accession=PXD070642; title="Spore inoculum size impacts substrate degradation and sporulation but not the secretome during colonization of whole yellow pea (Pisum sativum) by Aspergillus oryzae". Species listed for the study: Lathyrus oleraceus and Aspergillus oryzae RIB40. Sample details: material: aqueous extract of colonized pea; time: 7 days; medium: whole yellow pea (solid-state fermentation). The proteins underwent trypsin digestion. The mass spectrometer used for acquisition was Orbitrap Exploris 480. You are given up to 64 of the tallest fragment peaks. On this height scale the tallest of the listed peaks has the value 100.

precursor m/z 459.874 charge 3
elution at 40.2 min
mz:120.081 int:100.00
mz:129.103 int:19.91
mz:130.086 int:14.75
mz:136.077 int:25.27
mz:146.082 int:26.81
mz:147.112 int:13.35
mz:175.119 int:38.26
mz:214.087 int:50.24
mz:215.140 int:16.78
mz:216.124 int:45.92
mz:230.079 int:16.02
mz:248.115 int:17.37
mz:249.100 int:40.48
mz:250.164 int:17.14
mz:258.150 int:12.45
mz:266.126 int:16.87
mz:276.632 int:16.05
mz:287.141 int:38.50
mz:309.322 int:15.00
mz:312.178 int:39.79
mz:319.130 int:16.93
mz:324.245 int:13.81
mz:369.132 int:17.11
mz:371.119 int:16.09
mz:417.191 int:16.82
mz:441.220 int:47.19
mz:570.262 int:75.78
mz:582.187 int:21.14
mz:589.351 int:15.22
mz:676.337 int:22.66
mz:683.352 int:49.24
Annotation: 175.119 y1 +R; 312.178 y2 +H; 441.220 y3 +E; 570.262 y4 +E; 683.352 y5 +L; 582.187 b5; 276.632 y4-H2O^2+; 120.081 imm F
Sequence: FM(+15.99)DGDLLEEHR
Match probability: 0.99
Mods: oxidation on M2
Elemental formula: C58H88N16O21S
Explained intensity: 43%
Bond coverage: 6 of 10
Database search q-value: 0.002
Species: Aspergillus oryzae
Stretches of unproven order: F1-D5